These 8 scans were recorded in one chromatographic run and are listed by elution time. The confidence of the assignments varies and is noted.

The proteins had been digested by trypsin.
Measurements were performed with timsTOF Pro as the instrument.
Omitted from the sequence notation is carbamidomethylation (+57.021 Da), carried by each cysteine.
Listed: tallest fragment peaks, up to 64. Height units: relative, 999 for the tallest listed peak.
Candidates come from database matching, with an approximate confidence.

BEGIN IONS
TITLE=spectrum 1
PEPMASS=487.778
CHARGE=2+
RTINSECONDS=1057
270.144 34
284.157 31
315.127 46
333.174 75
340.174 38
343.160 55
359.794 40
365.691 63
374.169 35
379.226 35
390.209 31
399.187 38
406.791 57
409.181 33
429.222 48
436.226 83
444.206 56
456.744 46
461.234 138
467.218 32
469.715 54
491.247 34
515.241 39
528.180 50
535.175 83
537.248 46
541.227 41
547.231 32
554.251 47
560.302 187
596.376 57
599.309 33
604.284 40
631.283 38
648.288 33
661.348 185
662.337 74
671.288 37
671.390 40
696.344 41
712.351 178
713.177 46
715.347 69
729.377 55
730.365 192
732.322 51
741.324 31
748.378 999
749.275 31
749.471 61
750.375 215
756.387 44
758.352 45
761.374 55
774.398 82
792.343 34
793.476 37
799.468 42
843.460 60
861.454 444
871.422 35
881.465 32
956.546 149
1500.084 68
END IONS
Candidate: LLSTVQGEK
Certainty: near certain, 99%
Theoretical neutral mass: 973.5444 Da; Neutral mass: 973.541 Da; Residues whose order the peaks leave open: G7-K9
Peaks accounted for: int. QGE = 315.127; y3+ = 333.174; y7-H2O++ = 365.691; y4-NH3+ = 444.206; y4+ = 461.234; y5+ = 560.302; y6+ = 661.348; y7-H2O+ = 730.365; y7+ = 748.378; y8-H2O+ = 843.460; y8+ = 861.454

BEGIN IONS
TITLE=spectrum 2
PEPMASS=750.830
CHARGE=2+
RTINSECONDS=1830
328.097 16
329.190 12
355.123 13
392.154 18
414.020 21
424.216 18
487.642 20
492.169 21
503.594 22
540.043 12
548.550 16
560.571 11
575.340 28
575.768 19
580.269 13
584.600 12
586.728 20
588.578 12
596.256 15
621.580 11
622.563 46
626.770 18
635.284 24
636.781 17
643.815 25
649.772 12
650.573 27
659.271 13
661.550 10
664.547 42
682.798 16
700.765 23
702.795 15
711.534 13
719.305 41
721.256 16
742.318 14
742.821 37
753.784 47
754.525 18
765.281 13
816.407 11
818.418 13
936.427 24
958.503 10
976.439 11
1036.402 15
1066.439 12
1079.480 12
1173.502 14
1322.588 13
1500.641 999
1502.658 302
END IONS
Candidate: unidentified
Neutral mass: 1499.645 Da

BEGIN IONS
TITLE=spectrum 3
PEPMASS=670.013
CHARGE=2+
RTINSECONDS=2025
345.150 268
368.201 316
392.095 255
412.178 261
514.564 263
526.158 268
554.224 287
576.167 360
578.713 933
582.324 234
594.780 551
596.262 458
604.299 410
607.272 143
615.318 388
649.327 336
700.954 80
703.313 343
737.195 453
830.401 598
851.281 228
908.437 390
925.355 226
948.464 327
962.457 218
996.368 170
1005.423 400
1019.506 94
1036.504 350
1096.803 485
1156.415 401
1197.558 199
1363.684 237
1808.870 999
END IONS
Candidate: none found
Neutral mass: 1338.011 Da

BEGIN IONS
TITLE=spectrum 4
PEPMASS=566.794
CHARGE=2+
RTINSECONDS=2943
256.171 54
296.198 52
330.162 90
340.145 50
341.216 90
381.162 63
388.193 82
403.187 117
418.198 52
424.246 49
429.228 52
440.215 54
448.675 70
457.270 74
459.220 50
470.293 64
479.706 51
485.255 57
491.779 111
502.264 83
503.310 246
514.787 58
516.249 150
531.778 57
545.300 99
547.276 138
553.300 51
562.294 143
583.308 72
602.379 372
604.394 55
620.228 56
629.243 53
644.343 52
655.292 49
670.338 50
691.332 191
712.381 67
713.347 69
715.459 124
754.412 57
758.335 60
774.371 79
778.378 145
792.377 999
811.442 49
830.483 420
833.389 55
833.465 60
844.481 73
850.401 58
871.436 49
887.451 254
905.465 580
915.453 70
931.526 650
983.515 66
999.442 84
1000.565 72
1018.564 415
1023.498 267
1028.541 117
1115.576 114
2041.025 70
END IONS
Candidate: NLITEWQTK
Certainty: very likely, 90%
Theoretical neutral mass: 1131.5924 Da; Neutral mass: 1131.573 Da; Residues whose order the peaks leave open: W6-K9
Peaks accounted for: b3+ = 341.216; b4-H2O+ = 424.246; b5-H2O+ = 553.300; y4+ = 562.294; y5+ = 691.332; y6-H2O+ = 774.371; y6+ = 792.377; y7-H2O+ = 887.451; y7+ = 905.465; y8+ = 1018.564

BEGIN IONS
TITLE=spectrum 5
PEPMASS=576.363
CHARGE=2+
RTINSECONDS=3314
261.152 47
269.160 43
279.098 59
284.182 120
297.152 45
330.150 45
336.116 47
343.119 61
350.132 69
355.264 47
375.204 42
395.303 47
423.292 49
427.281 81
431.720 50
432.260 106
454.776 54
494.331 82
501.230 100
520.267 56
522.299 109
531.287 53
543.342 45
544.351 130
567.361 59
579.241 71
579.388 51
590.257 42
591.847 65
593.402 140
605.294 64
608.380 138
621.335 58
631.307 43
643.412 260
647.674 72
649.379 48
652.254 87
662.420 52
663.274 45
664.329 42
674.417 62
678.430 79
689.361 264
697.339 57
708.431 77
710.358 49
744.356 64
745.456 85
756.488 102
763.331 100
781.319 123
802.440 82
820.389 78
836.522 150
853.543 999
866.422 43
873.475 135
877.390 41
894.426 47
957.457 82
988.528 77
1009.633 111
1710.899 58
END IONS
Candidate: AAGVPLVIAVNK
Certainty: very likely, 90%
Theoretical neutral mass: 1150.7074 Da; Neutral mass: 1150.711 Da; Residues whose order the peaks leave open: G3-V4, I8-V10, N11-K12
Peaks accounted for: y2+ = 261.152; int. PLVI = 423.292; y8++ = 427.281; int. PLVIA = 494.331; y5+ = 544.351; parent-H2O++ = 567.361; int. PLVIAV = 593.402; b7+ = 608.380; y6+ = 643.412; y7+ = 756.488; y8-NH3+ = 836.522; y8+ = 853.543; y10+ = 1009.633

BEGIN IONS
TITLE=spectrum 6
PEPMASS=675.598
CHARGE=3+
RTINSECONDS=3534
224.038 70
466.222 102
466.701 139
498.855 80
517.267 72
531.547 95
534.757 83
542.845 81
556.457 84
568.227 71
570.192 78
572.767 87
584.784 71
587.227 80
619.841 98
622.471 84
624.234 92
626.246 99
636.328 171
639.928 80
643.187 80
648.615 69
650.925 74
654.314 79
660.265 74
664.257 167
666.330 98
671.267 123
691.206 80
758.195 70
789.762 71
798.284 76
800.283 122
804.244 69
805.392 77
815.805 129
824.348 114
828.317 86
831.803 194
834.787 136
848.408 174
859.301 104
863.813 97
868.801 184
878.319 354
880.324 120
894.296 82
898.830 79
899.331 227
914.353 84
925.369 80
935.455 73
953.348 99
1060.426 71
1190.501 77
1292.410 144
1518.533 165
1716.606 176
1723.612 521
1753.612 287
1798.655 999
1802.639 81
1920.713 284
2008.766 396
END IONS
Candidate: unidentified
Neutral mass: 2023.772 Da

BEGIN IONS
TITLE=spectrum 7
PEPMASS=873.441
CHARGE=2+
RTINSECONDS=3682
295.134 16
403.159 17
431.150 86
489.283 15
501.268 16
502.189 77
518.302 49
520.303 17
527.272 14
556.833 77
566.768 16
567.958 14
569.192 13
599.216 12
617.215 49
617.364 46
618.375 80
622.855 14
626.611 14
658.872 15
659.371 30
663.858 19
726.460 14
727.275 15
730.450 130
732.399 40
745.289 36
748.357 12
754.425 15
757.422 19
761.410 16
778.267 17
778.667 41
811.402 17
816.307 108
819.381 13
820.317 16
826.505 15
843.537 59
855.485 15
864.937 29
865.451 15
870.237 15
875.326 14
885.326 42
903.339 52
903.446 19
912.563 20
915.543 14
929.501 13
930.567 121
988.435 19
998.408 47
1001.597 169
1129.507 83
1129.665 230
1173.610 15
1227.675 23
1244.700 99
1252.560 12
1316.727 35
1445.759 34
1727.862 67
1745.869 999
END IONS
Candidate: unassigned
Neutral mass: 1744.867 Da

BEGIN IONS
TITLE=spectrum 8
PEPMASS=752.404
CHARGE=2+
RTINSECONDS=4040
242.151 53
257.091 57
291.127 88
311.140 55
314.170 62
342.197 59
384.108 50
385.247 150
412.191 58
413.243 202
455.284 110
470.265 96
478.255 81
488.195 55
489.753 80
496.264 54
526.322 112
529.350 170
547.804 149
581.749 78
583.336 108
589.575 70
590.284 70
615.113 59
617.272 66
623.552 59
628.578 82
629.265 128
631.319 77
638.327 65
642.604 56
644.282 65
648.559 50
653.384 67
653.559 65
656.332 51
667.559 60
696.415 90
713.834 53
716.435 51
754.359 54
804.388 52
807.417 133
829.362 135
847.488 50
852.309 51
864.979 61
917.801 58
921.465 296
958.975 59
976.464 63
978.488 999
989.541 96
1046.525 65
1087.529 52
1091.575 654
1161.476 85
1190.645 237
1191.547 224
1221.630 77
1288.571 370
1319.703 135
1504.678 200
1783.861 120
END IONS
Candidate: AIDLLGYTPNLSAR
Certainty: toss-up, 45%
Neutral mass: 1502.793 Da
Peaks accounted for: b4+ = 413.243; int. IDLL = 455.284; y9++ = 489.753; b5+ = 526.322; b6+ = 583.336; y8+ = 921.465; y9+ = 978.488; y10+ = 1091.575; y12+ = 1319.703